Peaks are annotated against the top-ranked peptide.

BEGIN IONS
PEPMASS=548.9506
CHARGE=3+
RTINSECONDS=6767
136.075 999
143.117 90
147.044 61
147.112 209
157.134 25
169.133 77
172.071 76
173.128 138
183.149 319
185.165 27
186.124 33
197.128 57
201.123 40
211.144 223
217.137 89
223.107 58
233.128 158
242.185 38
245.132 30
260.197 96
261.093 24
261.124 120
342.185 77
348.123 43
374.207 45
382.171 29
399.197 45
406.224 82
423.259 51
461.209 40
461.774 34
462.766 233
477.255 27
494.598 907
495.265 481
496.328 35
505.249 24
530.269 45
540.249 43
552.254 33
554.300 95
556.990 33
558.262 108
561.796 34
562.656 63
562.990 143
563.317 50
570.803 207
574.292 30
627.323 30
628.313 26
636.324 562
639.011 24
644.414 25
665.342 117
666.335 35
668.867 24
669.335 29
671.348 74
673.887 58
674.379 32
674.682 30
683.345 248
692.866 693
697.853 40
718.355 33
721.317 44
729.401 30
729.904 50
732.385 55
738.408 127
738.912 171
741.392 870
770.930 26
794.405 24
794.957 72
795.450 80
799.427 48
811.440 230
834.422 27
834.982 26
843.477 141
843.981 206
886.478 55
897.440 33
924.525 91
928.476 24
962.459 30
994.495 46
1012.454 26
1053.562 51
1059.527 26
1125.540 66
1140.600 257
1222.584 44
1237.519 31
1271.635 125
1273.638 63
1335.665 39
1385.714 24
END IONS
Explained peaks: y1 +K = 147.112, y2 +L = 260.197, y3 +Y = 423.259, y4 +M = 554.300, y5 +E = 683.345, y6 +K = 811.440, y6++ = 406.224, y7 +I = 924.525, y7++ = 462.766, y8 +E = 1053.562, y9 +S = 1140.600, y9++ = 570.803, y10 +M = 1271.635, y10++ = 636.324, y11++ +L = 692.866, y12++ +P = 741.392, y12+++ = 494.598, b2 +YP = 261.124, b3 +L = 374.207, b4 +M = 505.249, b6 +SE = 721.317, b10 = 1222.584, y2-H2O = 242.185, y9-H2O++ = 561.796, y10-H2O++ = 627.323, y12-H2O++ = 732.385, a2 = 233.128, a4 = 477.255, int PL-CO = 183.149, int PL = 211.144, int LM-CO = 217.137, int LM = 245.132, int EM = 261.093, int PLM = 342.185, int MSE = 348.123, int LMSE = 461.209, int KEMY = 552.254, int PLMSE = 558.262, int PLMSEI = 671.348, immonium Y = 136.075
Peptide: YPLMSEIKEMYLK (very high, 99%)
Mods: none | Elemental formula: C76H121N15O21S2 | Theoretical neutral mass: 1643.8303 Da | Error: -0.2 ppm | Explained intensity: 68% | Bonds covered: 12 of 12 | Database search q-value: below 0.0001 | Neutral mass: 1643.830 Da | Order not fixed by the main ion series: none

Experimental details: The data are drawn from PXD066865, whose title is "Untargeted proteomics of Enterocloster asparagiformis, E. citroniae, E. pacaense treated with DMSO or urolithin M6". Sample details: material: cell lysate; treatment: vehicle (DMSO); time: 4 h. Proteins were proteolysed with trypsin. The instrument in this experiment was Orbitrap Fusion.